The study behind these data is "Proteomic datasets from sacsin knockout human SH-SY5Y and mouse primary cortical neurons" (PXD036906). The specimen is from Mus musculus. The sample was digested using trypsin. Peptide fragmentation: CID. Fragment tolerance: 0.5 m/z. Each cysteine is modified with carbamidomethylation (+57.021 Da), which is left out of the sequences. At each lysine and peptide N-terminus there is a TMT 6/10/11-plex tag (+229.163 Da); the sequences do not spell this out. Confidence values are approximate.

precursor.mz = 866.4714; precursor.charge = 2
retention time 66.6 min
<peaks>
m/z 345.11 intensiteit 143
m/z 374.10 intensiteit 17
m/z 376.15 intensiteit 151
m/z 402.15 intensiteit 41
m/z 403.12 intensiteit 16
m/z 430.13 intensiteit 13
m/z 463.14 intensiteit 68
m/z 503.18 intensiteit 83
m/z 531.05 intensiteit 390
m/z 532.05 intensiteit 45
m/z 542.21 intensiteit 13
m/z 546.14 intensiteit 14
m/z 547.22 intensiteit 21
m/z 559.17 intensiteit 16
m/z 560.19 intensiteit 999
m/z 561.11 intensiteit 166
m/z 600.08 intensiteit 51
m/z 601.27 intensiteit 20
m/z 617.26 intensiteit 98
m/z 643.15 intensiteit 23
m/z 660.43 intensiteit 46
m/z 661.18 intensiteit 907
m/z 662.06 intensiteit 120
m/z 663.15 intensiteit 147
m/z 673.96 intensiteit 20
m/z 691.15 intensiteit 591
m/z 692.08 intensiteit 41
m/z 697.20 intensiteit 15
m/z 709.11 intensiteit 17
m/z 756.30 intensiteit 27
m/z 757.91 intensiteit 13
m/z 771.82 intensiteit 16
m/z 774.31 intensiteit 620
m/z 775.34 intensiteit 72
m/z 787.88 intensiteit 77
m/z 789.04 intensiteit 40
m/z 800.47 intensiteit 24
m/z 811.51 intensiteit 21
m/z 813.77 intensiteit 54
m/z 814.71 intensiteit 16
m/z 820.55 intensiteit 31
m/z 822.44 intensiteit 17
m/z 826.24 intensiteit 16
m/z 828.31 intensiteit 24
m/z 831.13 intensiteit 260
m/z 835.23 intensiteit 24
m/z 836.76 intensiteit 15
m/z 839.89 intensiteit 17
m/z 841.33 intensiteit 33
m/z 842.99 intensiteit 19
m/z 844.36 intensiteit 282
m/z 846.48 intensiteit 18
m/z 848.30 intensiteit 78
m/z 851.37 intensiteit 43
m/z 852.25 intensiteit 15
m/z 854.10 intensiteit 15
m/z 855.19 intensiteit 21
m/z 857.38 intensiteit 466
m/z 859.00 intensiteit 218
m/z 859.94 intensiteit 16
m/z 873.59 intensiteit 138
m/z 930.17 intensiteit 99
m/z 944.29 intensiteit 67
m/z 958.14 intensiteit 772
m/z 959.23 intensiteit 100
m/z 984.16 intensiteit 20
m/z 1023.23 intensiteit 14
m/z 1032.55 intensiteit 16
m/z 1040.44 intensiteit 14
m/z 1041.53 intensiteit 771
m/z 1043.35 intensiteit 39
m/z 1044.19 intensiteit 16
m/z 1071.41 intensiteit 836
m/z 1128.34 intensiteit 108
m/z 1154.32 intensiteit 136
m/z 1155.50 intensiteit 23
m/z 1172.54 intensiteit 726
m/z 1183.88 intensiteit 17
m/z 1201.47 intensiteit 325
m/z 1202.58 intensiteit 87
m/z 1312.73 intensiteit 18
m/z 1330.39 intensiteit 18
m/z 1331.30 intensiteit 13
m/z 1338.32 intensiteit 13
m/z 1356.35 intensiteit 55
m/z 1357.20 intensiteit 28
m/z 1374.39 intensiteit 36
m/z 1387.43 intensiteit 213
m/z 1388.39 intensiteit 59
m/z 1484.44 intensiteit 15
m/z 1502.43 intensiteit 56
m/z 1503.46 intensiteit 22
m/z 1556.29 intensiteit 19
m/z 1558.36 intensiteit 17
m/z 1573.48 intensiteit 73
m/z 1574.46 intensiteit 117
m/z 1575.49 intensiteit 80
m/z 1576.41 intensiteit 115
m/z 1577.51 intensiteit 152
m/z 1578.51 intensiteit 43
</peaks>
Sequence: DGECPAVITPSK
Estimated probability: 0.99
Monoisotopic mass: 1730.9279 Da
Precursor error: +0.2 ppm
Bonds covered: 11 of 11
Measured neutral mass: 1730.928 Da
Order taken from the database: none
Matched peaks: 376.15 (y1), 463.14 (y2), 560.19 (y3), 661.18 (y4), 774.31 (y5), 873.59 (y6), 944.29 (y7), 1041.53 (y8), 1201.47 (y9), 1387.43 (y11), 345.11 (b1), 402.15 (b2), 531.05 (b3), 691.15 (b4), 859.00 (b6), 958.14 (b7), 1071.41 (b8), 1172.54 (b9), 1356.35 (b11), 643.15 (y4-H2O), 756.30 (y5-H2O), 841.33 (b6-H2O), 1154.32 (b9-H2O), 503.18 (a3), 663.15 (a4), 831.13 (a6), 1043.35 (a8), 857.38 (p-H2O^2), 532.05 (b3 isotope), 561.11 (y3 isotope), 662.06 (y4 isotope), 692.08 (b4 isotope), 775.34 (y5 isotope), 859.94 (b6 isotope), 959.23 (b7 isotope), 1155.50 (b9-H2O isotope), 1202.58 (y9 isotope), 1357.20 (b11 isotope), 1388.39 (y11 isotope)